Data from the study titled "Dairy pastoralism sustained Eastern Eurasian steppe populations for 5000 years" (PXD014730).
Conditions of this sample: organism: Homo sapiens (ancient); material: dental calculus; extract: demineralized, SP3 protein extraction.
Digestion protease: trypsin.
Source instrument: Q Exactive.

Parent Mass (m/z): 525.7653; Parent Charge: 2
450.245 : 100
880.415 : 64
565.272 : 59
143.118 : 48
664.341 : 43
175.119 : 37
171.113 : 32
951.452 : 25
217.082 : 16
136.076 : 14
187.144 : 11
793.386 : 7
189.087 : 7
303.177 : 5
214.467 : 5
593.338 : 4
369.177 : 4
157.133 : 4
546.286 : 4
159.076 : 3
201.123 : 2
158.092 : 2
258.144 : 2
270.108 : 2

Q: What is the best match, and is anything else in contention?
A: VASEVDFGAR
Chance of being right: 0.99

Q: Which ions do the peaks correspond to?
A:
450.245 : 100 y4
880.415 : 64 y8
565.272 : 59 y5
143.118 : 48 a2
664.341 : 43 y6
175.119 : 37 y1
171.113 : 32 b2
951.452 : 25 y9
217.082 : 16 internal SE
136.076 : 14 n/a
187.144 : 11 n/a
793.386 : 7 y7
189.087 : 7 internal SE-CO
303.177 : 5 y3
214.467 : 5 n/a
593.338 : 4 n/a
369.177 : 4 b4-H2O
157.133 : 4 n/a
546.286 : 4 n/a
159.076 : 3 internal AS
201.123 : 2 n/a
158.092 : 2 y1-NH3
258.144 : 2 b3
270.108 : 2 n/a

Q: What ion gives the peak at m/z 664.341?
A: The ion y6 gives the peak at m/z 664.341; it corresponds to the last 6 residues (VDFGAR), charge 1+.

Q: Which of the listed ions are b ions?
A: b2 and b3.

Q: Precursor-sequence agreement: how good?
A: A theoretical m/z of 525.7644 puts the error at +1.8 ppm.